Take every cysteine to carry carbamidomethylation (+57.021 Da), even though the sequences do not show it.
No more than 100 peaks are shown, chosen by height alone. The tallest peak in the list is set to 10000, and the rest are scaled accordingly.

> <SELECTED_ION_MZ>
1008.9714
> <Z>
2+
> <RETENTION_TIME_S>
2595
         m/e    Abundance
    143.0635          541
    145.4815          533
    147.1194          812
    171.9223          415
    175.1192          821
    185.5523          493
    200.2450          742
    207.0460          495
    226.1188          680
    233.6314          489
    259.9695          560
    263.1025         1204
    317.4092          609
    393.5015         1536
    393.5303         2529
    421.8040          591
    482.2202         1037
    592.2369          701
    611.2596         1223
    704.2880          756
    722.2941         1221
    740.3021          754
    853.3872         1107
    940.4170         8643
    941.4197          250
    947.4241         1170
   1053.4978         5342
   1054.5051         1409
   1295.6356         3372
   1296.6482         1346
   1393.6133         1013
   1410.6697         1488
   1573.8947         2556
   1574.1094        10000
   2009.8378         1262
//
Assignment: FDTDKDNKISIEEFCR (almost certain)
Monoisotopic mass: 2015.9259 Da
Mass error: +1.2 ppm
Explained intensity: 54%
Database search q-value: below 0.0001
Protein match: Tegument antigen (A12, P14202)
Protein positions: 54-69
Observed mass: 2015.928 Da
Order taken from the database: F1-D2, T3-K5, N7-K8, F14-C15
Assignments: [(175.1192, "y1"), (482.2202, "y3"), (611.2596, "y4"), (740.3021, "y5"), (853.3872, "y6"), (940.4170, "y7"), (1053.4978, "y8"), (1295.6356, "y10"), (1410.6697, "y11"), (263.1025, "b2"), (722.2941, "b6"), (704.2880, "b6-H2O"), (947.4241, "b8-NH3"), (941.4197, "y7 M+1"), (1054.5051, "y8 M+1"), (1296.6482, "y10 M+1")]

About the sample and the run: Sample origin: Schistosoma mansoni. Recorded for this sample: material: esophageal fragment; time: adult, 45 days after mouse infection. Protein cleavage by trypsin.